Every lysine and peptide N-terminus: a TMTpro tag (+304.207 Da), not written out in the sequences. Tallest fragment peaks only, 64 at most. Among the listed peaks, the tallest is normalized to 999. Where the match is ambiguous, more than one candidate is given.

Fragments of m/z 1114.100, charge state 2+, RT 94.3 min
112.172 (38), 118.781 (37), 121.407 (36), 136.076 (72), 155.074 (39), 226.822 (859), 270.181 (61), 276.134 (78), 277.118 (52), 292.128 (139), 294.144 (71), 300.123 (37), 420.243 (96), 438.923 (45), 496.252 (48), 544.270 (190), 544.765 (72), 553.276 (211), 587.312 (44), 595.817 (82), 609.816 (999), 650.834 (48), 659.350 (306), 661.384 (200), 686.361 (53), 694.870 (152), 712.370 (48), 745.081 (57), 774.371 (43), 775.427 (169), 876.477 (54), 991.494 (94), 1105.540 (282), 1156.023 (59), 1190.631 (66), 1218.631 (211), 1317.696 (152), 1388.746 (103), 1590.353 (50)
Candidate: DAGINTDNIVALGLVYQF - 0.99
Calculated mass: 2226.1857 Da
Intensity explained: 32%
Cleavages seen: 10 of 17
Order not shown by the fragments: A2-I4, L12-Y16, Q17-F18
Peak identities:
294.144: y2
420.243: b1
661.384: b4
775.427: b5
876.477: b6
991.494: b7
1105.540: b8
1218.631: b9
1317.696: b10
1388.746: b11
276.134: y2-H2O
277.118: y2-NH3
1190.631: a9
270.181: int GLV
136.076: imm(Y)

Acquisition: The digestion used trypsin. Data acquired on Orbitrap Fusion Lumos.